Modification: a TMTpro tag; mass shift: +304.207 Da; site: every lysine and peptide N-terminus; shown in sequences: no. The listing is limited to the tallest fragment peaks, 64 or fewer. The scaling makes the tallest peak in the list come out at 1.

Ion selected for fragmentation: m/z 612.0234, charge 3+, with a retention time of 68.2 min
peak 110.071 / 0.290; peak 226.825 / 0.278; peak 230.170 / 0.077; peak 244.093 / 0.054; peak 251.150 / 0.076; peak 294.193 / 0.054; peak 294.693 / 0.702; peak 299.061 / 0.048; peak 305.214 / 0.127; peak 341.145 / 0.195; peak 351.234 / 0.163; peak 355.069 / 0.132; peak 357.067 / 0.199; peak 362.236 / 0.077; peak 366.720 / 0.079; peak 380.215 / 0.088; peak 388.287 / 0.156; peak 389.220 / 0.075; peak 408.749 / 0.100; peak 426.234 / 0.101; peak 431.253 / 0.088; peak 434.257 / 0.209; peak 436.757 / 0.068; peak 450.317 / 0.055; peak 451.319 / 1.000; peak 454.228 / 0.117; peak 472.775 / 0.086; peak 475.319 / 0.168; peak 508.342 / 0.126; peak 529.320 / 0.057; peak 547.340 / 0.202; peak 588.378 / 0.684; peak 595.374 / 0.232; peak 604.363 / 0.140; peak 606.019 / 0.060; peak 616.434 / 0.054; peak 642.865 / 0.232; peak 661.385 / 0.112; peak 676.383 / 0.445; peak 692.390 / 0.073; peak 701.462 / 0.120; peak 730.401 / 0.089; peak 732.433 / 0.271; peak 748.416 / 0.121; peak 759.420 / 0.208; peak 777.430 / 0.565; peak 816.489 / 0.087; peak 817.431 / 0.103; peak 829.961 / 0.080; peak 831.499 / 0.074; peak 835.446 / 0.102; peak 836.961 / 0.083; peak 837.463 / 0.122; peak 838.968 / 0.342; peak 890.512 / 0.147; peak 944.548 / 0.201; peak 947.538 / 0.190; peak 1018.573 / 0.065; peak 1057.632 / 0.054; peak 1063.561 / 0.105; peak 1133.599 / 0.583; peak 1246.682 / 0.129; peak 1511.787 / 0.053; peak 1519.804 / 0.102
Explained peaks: immonium H at 110.07, internal GAD at 244.09, internal LH at 251.15, y_2++ at 294.69, whole tag at 305.21, y_3++ at 351.23, y_4++ at 408.75, b_1 at 434.26, y_1 at 451.32, y_6++ at 472.78, y_7++ at 529.32, b_2 at 547.34, y_2 at 588.38, precursor-H2O+++ at 606.02, b_3 at 676.38, y_10-NH3++ at 692.39, y_3 at 701.46, b_4-H2O at 759.42, b_4 at 777.43, y_4 at 816.49, b_5 at 890.51, y_6 at 944.55, b_6 at 947.54, b_7 at 1018.57, y_7 at 1057.63, b_8 at 1133.60, b_9 at 1246.68
Candidates, best first:
1. ELETLGADLHK [99%]
Modified residues: only the fixed ones
Formula: C69[13C]14H138N16[15N]4O25
Calculated monoisotopic mass: 1833.0493 Da
Mass error: -0.5 ppm
Share of listed intensity explained: 59%
Backbone bonds with an ion: 10 of 10
Observed mass: 1833.048 Da
Stretches of unproven order: none
Probably co-isolated: GIEGSSLDVPENIVHSGK (4+, m/z 612.34): b_2 at 475.32, y_2 at 508.34, y_3 at 595.37, b_3 at 604.36, b_4 at 661.39, y_4 at 732.43, b_5 at 748.42, y_5 at 831.50, b_6 at 835.45, b_8 at 1063.56

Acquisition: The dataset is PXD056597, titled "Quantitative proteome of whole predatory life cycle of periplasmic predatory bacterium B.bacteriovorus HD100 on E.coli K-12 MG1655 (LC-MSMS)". Origin (species): Bdellovibrio bacteriovorus HD100. Recorded for this sample: strain: HD100 and K-12 MG1655; material: cell pellet; genotype: wild type; medium: Ca/HEPES buffer. Proteolysis: trypsin. The measurements were made on Orbitrap Fusion Lumos.